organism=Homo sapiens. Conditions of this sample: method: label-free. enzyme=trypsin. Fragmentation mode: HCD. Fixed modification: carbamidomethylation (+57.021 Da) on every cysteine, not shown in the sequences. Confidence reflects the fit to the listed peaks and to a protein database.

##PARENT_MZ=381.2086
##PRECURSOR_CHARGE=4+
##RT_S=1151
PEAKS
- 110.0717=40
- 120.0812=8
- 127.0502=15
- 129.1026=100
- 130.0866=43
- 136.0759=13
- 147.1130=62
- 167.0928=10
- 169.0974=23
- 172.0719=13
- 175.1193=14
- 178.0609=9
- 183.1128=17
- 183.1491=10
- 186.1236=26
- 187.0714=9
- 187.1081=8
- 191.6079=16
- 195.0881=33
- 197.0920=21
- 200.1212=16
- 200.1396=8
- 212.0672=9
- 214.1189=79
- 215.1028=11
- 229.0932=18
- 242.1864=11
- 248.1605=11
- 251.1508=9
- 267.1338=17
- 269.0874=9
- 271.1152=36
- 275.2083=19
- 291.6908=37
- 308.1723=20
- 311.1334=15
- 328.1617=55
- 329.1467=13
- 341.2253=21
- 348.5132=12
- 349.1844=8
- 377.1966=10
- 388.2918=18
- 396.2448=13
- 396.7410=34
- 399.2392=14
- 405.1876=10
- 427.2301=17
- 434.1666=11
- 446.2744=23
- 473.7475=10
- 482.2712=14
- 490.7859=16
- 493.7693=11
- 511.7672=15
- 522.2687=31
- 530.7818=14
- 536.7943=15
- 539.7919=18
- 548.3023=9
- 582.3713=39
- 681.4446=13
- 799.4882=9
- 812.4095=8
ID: VNNVN(deam)GNQVGHLKK
Confidence: 0.95
Other possibilities: nothing close
Calculated mass: 1520.8059 Da
Error: -0.4 ppm
Explained intensity: 65%
Bonds covered: 9 of 13
Protein: Helicase-like transcription factor (HLTF, Q14527)
Species: Homo sapiens
Precursor neutral mass: 1520.805 Da
Ion assignments: 147.1130 -> y1; 275.2083 -> y2; 388.2918 -> y3; 582.3713 -> y5; 291.6908 -> y5²⁺; 681.4446 -> y6; 341.2253 -> y6²⁺; 490.7859 -> y9²⁺; 548.3023 -> y10²⁺; 214.1189 -> b2; 328.1617 -> b3; 427.2301 -> b4; 129.1026 -> y1-H2O; 130.0866 -> y1-NH3; 396.7410 -> y7-NH3²⁺; 482.2712 -> y9-NH3²⁺; 539.7919 -> y10-NH3²⁺; 197.0920 -> b2-NH3; 311.1334 -> b3-NH3; 186.1236 -> a2; 167.0928 -> internal-GH-CO; 172.0719 -> internal-GN; 187.1081 -> internal-VN(deam)-CO; 195.0881 -> internal-GH; 215.1028 -> internal-VN(deam); 229.0932 -> internal-NN; 242.1864 -> internal-LK; 251.1508 -> internal-HL; 308.1723 -> internal-GHL; 329.1467 -> internal-NVN(deam); 110.0717 -> imm(H)